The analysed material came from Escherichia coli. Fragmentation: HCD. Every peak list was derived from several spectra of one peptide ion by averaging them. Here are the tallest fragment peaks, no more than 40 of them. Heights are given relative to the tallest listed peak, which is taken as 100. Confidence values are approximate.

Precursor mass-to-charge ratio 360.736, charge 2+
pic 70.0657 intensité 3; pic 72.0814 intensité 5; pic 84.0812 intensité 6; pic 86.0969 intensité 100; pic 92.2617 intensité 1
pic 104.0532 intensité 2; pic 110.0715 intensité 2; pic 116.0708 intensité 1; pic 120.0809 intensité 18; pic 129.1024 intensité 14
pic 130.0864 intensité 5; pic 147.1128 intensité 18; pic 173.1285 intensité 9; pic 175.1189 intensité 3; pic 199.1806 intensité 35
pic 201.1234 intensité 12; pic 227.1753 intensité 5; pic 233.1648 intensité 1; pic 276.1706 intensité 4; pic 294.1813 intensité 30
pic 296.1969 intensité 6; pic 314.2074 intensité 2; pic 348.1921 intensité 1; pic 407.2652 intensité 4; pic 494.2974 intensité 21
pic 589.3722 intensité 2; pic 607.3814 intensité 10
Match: ILPALPP
Estimated probability: 0.98
Mods: none
Formula: C36H61N7O8
Monoisotopic mass: 719.4582 Da
Explained intensity: 55%
Cleavages seen: 3 of 6
Source protein: Type II NADH:quinone oxidoreductase (ndh, P00393)
Ions assigned:
116.0708  y1
494.2974  y5
607.3814  y6
227.1753  b2
199.1806  a2
70.0657  immonium P
86.0969  immonium L/I